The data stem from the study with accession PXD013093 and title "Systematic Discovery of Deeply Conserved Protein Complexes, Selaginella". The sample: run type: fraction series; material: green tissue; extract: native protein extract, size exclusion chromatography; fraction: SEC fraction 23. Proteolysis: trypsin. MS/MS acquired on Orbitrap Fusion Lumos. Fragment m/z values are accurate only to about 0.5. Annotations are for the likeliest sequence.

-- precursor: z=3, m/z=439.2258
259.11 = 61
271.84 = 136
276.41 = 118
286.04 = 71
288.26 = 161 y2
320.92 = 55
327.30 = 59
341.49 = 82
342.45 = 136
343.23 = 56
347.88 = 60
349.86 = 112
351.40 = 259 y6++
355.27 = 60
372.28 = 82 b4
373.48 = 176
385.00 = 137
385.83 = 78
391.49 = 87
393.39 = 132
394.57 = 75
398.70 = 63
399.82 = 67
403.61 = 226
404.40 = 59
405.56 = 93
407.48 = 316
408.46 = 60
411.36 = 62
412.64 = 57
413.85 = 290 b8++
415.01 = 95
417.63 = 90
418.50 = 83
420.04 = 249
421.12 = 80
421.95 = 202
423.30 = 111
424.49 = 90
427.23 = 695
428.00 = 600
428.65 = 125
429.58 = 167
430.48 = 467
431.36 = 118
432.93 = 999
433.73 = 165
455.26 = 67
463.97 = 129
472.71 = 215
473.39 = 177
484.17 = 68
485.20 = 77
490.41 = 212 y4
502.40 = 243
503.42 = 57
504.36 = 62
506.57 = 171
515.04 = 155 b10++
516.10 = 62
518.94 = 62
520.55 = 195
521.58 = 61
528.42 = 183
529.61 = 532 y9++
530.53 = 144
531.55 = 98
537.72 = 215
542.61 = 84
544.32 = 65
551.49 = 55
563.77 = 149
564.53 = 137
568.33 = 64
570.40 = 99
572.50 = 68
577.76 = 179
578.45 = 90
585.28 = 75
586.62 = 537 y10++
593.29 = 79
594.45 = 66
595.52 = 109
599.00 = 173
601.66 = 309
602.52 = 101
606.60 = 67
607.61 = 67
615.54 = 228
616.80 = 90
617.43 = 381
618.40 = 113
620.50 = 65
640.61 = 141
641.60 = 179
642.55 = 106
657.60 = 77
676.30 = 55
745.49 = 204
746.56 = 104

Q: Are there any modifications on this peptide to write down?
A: None to report.

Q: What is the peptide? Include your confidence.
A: SGNLKDPNSDIR
Reliability: 99%

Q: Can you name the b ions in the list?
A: b4, b8 and b10.